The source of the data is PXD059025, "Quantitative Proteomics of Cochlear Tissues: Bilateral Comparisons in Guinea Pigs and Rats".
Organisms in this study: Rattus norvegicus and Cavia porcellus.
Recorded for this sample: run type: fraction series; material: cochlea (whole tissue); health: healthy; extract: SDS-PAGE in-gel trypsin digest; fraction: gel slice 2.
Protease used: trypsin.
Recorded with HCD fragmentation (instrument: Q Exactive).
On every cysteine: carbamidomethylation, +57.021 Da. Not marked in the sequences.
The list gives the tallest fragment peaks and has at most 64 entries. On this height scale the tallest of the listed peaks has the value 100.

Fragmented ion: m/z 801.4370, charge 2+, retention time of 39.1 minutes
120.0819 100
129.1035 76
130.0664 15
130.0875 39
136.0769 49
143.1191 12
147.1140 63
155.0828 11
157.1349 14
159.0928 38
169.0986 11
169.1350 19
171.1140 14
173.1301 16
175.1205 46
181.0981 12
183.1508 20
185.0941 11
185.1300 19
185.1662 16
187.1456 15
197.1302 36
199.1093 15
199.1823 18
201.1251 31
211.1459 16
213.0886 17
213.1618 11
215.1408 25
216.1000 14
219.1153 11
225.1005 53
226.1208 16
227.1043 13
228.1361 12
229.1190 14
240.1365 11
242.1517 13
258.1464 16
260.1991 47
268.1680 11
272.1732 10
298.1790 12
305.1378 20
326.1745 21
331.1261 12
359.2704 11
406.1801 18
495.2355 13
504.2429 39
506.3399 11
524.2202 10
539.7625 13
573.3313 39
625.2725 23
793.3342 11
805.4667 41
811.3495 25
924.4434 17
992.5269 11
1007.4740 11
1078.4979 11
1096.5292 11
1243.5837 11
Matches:
  HSQGNTWLTAFVLK: very high, 99%
Molecular formula: C74H112N20O20
Calculated monoisotopic mass: 1600.8362 Da
Bonds covered: 9 of 13
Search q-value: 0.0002
Neutral mass: 1600.859 Da
What each peak is:
147.1140,y1+
260.1991,y2+
359.2704,y3+
506.3399,y4+
225.1005,b2+
524.2202,b5+
625.2725,b6+
811.3495,b7+
406.1801,b7++
924.4434,b8+
1096.5292,b10+
1243.5837,b11+
129.1035,y1-H2O+
130.0875,y1-NH3+
793.3342,b7-H2O+
1007.4740,b9-H2O+
504.2429,b9-H2O++
1078.4979,b10-H2O+
539.7625,b10-H2O++
120.0819,F immonium
159.0928,W immonium